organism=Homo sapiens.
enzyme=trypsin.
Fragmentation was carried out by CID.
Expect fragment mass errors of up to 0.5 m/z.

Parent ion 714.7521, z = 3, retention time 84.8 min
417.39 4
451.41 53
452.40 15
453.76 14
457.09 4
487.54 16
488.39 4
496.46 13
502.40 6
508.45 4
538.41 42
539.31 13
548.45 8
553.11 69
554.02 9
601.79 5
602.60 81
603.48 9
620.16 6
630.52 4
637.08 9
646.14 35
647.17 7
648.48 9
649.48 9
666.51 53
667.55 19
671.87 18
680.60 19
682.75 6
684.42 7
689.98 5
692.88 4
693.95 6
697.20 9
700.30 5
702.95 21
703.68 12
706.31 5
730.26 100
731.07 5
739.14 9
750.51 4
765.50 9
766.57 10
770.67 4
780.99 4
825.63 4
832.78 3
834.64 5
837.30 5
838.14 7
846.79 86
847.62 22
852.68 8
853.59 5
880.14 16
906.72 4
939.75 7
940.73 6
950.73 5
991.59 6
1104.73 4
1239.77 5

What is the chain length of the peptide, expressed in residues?
Residues: 15.

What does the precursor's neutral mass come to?
Take the m/z, subtract 1.00728, multiply what remains by 3, and you get 2141.234 Da.

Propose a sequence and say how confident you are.
[TMTpro]-EAQISSAIVSSVQSK[TMTpro] (confidence 99%)

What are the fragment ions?
y1 at 451.41; y1 M+1 at 452.40; b7-H2O++ or b2-H2O at 487.54; b7++ at 496.46; y2 at 538.41; y2 M+1 at 539.31; b8++ at 553.11; b9++ at 602.60; b10-H2O++ at 637.08; b10++ at 646.14; y3-H2O at 648.48; y3-NH3 at 649.48; y3 at 666.51; y3 M+1 at 667.55; b11-H2O++ at 680.60; b12-H2O++ at 730.26; b12++ at 739.14; y4 at 765.50; y5-H2O at 834.64; b14++ at 846.79; y5 at 852.68; y5 M+1 at 853.59; y6 at 939.75; b7 at 991.59; b8 at 1104.73

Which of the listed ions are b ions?
b7, b8, b9, b10, b12 and b14.

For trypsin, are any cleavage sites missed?
None were missed.

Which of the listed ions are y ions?
y1, y2, y3, y4, y5 and y6.